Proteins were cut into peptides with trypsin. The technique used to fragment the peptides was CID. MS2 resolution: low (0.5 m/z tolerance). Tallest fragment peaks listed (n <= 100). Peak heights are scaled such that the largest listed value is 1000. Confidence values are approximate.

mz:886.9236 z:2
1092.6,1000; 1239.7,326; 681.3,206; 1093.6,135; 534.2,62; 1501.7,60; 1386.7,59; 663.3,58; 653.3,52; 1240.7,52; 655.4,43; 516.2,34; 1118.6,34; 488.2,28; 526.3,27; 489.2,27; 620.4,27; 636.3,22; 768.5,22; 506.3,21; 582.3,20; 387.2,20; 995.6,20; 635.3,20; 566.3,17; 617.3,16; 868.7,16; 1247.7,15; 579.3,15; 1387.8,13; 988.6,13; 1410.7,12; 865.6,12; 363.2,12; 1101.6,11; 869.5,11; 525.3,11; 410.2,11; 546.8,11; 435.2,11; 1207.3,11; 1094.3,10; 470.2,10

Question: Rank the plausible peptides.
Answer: DGVDFFPLNIEYSEK
Est. probability: 99%

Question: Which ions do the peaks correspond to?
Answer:
* 363.2 = y(3)
* 526.3 = y(4)
* 655.4 = y(5)
* 768.5 = y(6)
* 1092.6 = y(9)
* 1239.7 = y(10)
* 620.4 = y(10)^2+
* 1386.7 = y(11)
* 1501.7 = y(12)
* 387.2 = b(4)
* 534.2 = b(5)
* 681.3 = b(6)
* 1118.6 = b(10)
* 1247.7 = b(11)
* 1410.7 = b(12)
* 516.2 = b(5)-H2O
* 663.3 = b(6)-H2O
* 1101.6 = b(10)-NH3
* 506.3 = a(5)
* 653.3 = a(6)
* 1093.6 = y(9) isotope
* 1240.7 = y(10) isotope
* 1387.8 = y(11) isotope

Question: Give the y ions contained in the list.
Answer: y3, y4, y5, y6, y9, y10, y11 and y12.